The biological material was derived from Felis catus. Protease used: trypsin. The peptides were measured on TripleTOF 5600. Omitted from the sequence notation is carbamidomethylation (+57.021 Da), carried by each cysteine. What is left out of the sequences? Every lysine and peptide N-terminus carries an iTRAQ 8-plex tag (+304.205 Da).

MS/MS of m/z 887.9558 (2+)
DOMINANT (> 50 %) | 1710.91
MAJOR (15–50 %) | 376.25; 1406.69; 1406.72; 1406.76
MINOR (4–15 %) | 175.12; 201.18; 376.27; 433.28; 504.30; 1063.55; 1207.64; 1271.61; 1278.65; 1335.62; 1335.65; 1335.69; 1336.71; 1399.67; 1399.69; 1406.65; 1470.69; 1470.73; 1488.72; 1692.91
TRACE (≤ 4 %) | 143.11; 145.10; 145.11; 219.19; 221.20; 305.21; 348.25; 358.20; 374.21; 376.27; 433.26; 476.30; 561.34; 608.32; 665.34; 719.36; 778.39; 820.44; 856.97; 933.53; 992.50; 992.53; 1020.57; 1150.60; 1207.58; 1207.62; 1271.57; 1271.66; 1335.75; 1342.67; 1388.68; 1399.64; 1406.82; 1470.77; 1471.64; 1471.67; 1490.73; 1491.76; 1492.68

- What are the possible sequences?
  {"AGAGSATLSM[+15.9949]AYAGAR": "99%"}

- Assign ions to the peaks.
  y1 175.12
cleaved tag 305.21
a1 348.25
y4 374.21
b1 376.25
b2 433.28
b3 504.30
y6 608.32
b7 820.44
b8 933.53
b9 1020.57
y11-CH4SO 1063.55
y13-CH4SO 1207.62
y13 1271.61
y14-CH4SO 1278.65
y14 1342.67
y15 1399.67

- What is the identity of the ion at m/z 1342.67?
  mz=1342.67; ion=y14; description=the last 14 residues (AGSATLSMAYAGAR), charge 1+